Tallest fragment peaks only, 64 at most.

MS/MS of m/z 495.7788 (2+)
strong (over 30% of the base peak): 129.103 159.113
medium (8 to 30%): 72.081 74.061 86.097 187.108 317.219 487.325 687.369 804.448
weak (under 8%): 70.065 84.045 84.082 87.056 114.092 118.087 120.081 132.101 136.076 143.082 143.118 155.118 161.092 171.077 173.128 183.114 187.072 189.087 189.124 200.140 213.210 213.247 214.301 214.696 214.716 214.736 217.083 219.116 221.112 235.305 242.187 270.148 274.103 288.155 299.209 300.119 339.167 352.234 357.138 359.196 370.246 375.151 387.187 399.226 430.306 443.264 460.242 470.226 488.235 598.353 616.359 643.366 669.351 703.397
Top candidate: SVTSEGIKAV, probability 99%
Modified residues: none | Molecular formula: C42H75N11O16 | Calculated mass: 989.5393 Da | Intensity explained: 67% | Bonds covered: 7 of 9 | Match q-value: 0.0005 | Taxon: Homo sapiens | Measured neutral mass: 989.543 Da | Residues the ladder does not order: S1-V2, S4-E5
Peaks accounted for: 72.081: immonium V; 74.061: immonium T; 84.045: immonium E-H2O; 84.082: immonium K-NH3; 86.097: immonium L/I; 118.087: y1; 159.113: a2; 161.092: int. TS-CO; 171.077: int. TS-H2O; 187.072: int. EG; 187.108: b2; 189.087: int. TS; 189.124: y2; 200.140: int. KA; 217.083: int. SE; 242.187: int. IK; 270.148: b3-H2O; 274.103: int. SEG; 288.155: b3; 299.209: y3-H2O; 317.219: y3; 370.246: int. GIKA; 375.151: int. TSEG; 387.187: int. SEGI; 430.306: y4; 487.325: y5; 598.353: y6-H2O; 703.397: y7; 804.448: y8

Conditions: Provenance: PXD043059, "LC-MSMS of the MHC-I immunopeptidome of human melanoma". Sample: Homo sapiens. Sample details: extract: MHC class I immunoprecipitated peptides. No protease step here; the peptides were measured undigested. MS used: orbitrap.